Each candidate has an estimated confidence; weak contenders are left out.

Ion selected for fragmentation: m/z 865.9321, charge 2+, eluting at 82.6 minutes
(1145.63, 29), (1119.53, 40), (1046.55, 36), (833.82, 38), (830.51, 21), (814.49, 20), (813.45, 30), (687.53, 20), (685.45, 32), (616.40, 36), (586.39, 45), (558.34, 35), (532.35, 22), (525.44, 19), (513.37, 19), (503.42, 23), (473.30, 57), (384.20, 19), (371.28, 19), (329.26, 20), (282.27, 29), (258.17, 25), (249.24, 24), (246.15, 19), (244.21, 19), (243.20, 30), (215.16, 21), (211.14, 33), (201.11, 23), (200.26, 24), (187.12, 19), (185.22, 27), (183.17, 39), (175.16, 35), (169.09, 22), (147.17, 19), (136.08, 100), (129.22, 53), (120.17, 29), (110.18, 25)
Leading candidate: (+26)-PSFDIVSEVDLQEAR [strong]
PTMs: an acetaldehyde adduct on the N-terminus
Theoretical neutral mass: 1729.8523 Da
Mass error: -1.5 ppm
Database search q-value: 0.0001
Peak identities:
F immonium 120.17
y1 175.16
a2 183.17
b2 211.14
y2 246.15
b4 473.30
y4 503.42
a5 558.34
b5 586.39
y5 616.40
b6 685.45
y12++ 687.53
y7-NH3 813.45
y7-NH3 iso1 814.49
y7 830.51
y9 1046.55
y10 1145.63

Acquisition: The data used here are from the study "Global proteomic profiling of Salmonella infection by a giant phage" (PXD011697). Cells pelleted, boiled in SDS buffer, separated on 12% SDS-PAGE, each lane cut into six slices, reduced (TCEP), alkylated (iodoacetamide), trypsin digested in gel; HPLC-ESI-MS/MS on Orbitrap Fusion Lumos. Sample conditions: organism: Salmonella enterica serovar Typhimurium; material: cells; medium: M9CA medium with glucose. Protein digestion was performed with trypsin. The instrument used was Orbitrap Fusion Lumos. The fragment scans are low resolution (about ±0.5 m/z).